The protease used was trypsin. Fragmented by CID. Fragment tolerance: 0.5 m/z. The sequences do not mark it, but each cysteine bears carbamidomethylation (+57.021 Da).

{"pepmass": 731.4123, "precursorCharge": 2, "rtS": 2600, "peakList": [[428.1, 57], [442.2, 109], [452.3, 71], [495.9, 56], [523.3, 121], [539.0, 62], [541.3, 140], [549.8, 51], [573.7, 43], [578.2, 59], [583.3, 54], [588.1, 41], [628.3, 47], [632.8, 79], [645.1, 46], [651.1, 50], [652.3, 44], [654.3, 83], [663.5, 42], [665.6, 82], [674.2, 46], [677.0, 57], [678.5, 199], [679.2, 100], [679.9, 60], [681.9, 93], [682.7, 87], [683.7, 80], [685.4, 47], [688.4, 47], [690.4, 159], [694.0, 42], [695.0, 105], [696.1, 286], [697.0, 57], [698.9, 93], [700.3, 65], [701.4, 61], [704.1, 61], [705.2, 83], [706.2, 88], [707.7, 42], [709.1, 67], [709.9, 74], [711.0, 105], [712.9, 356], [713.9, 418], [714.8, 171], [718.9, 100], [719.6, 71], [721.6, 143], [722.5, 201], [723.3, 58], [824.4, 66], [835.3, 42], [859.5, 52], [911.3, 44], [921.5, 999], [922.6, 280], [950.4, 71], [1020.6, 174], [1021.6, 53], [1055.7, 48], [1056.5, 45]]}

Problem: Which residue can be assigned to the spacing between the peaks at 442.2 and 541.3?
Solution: Measured gap 99.1 versus residue mass 99.1: a match to valine (V).

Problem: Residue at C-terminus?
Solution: R, that is, arginine.

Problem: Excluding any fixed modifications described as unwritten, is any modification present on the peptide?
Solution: Nope.

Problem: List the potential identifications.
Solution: ASGLLVPGLASHSPR
Probability: 99%

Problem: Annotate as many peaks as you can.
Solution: 921.5 = y9 | 696.1 = y14²⁺ | 922.6 = y9 iso1 | 722.5 = precursor-H2O²⁺ | 1020.6 = y10 | 541.3 = b6 | 523.3 = b6-H2O | 442.2 = b5 | 654.3 = y6 | 824.4 = y8 | 583.3 = y5 | 1021.6 = y10 iso1